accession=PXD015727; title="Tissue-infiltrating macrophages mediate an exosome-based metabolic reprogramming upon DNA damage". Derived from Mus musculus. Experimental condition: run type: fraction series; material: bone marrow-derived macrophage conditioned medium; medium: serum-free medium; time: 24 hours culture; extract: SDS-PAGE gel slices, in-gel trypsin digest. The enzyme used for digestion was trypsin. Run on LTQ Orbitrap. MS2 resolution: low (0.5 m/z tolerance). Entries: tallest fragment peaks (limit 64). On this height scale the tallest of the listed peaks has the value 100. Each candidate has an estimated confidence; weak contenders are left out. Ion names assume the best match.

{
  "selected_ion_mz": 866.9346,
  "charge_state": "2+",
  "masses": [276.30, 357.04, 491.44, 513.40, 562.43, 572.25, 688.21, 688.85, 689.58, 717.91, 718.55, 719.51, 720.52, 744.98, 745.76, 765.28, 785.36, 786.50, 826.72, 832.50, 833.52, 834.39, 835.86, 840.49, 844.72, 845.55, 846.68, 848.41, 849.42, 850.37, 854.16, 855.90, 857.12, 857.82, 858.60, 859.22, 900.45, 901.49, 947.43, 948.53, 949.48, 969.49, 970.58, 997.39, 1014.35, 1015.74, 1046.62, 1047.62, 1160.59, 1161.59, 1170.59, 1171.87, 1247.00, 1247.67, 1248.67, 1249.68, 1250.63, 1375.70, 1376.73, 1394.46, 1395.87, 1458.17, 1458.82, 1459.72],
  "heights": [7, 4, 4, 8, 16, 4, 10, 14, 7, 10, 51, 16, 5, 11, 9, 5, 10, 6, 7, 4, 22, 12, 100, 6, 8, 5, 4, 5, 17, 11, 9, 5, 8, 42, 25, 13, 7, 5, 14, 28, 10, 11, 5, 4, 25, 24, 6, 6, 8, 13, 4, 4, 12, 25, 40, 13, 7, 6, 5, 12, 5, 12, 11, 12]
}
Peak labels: 718.55 y7 | 857.82 p-H2O 2+ | 1248.67 y12 | 948.53 y9 | 1015.74 b9 | 833.52 y8 | 562.43 y5 | 719.51 y7 isotope | 688.85 y13 2+ | 1249.68 y12 isotope | 1161.59 y11 | 834.39 y8 isotope | 949.48 y9 isotope | 900.45 b8 | 276.30 y2 | 491.44 y4 | 1171.87 b11
Putative peptide: GWLKSNVN[Deamidated]DGVAQSTR [55%]; or GWLKSN[Deamidated]VNDGVAQSTR [35%]
The fragments leave the site open.
Taxon: Mus musculus
Measured neutral mass: 1731.855 Da